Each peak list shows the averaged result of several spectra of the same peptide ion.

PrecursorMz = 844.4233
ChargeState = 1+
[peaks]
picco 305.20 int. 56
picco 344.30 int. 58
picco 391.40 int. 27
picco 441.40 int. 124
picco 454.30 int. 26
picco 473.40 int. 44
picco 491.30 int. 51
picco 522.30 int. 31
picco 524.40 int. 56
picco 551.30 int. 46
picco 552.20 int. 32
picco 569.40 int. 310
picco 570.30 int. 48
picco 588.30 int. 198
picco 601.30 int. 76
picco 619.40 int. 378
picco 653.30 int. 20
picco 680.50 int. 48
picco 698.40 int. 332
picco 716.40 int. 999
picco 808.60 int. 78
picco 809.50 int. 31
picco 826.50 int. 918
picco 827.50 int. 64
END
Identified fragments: 522.30 [y4], 619.40 [y5], 716.40 [y6], 569.40 [b5], 698.40 [b6], 551.30 [b5-H2O], 826.50 [parent-H2O], 570.30 [b5 iso1]
Match: KPPMDEK [confident]
Mods: none | Monoisotopic mass: 843.4160 Da

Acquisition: Taxonomy: Homo sapiens. Fragmentation method: CID. MS2 resolution: low (0.5 m/z tolerance).